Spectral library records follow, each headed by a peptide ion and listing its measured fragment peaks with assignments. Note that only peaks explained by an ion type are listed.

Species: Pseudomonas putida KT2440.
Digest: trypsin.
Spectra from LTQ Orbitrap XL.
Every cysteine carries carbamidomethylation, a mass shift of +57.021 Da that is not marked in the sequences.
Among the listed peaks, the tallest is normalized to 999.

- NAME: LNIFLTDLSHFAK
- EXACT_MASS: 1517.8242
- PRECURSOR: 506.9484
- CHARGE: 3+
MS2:
productMz = 120.081; int = 608; assignment = imm F
productMz = 129.102; int = 59; assignment = y1-H2O
productMz = 147.112; int = 27; assignment = y1
productMz = 183.113; int = 296; assignment = y3^2
productMz = 200.139; int = 387; assignment = a2
productMz = 211.108; int = 176; assignment = b2-NH3
productMz = 218.149; int = 26; assignment = y2
productMz = 228.134; int = 999; assignment = b2
productMz = 233.165; int = 653; assignment = internal-IF-CO
productMz = 261.159; int = 339; assignment = internal-IF
productMz = 365.219; int = 26; assignment = y3
productMz = 375.202; int = 52; assignment = internal-NIF
productMz = 459.736; int = 142; assignment = y8^2
productMz = 516.278; int = 129; assignment = y9^2
productMz = 589.305; int = 177; assignment = y5
productMz = 589.816; int = 26; assignment = y10^2
productMz = 702.391; int = 176; assignment = y6
productMz = 817.418; int = 246; assignment = y7
productMz = 918.463; int = 450; assignment = y8
productMz = 1031.545; int = 180; assignment = y9
//
Confidence: 0.99

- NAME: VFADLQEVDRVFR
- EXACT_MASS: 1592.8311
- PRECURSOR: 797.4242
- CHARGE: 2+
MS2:
productMz = 120.081; int = 158; assignment = imm F
productMz = 175.119; int = 414; assignment = y1
productMz = 219.149; int = 229; assignment = a2
productMz = 247.144; int = 248; assignment = b2
productMz = 421.256; int = 65; assignment = y3
productMz = 433.208; int = 53; assignment = b4
productMz = 577.357; int = 467; assignment = y4
productMz = 581.322; int = 999; assignment = y9^2
productMz = 674.351; int = 57; assignment = b6
productMz = 788.420; int = 88; assignment = precursor-H2O^2
productMz = 903.460; int = 56; assignment = y7-NH3
productMz = 1017.487; int = 28; assignment = b9
productMz = 1031.527; int = 28; assignment = y8-NH3
productMz = 1419.723; int = 103; assignment = b12
//
Confidence: 0.99